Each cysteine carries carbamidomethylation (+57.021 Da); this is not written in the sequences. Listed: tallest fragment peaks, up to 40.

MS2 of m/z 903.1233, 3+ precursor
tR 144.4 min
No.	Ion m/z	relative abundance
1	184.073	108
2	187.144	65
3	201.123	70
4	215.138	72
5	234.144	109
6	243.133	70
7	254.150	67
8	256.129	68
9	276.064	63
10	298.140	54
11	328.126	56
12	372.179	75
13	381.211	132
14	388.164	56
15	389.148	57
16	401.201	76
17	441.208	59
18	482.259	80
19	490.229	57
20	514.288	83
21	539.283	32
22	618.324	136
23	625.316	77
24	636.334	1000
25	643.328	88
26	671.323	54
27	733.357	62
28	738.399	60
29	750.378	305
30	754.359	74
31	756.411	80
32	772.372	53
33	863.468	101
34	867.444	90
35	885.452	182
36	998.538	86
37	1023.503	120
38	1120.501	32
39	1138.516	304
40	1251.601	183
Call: LTGLEELEISGNSLLDCLNPGTFSK
Reliability: high, 99%
Not ruled out: none found
Formula: C117H191N29O42S | Calculated mass: 2706.3422 Da | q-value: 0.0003 | Protein match: Carboxypeptidase N subunit 2 (zgc:153913, A0A1S3QZ02) | Location: 101-125 | Precursor neutral mass: 2706.348 Da
Fragment annotation: a2 at 187.144, internal IS at 201.123, b2 at 215.138, y2 at 234.144, internal LE at 243.133, b3-H2O at 254.150, internal PGT at 256.129, internal DC at 276.064, y3 at 381.211, internal CLN at 388.164, internal LDC at 389.148, internal TGLE at 401.201, y4 at 482.259, internal PGTFS at 490.229, b5 at 514.288, y5 at 539.283, y6-H2O at 618.324, b6-H2O at 625.316, y6 at 636.334, b6 at 643.328, y7-NH3 at 733.357, b7-H2O at 738.399, y7 at 750.378, b7 at 756.411, y8 at 863.468, b8-H2O at 867.444, b8 at 885.452, b9 at 998.538, y10-H2O at 1120.501, y10 at 1138.516, y11 at 1251.601

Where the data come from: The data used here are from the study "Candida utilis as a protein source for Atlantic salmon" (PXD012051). The analysed material came from Salmo salar. Conditions of this sample: material: blood plasma. Digestion protease: trypsin. The instrument in this experiment was Q Exactive.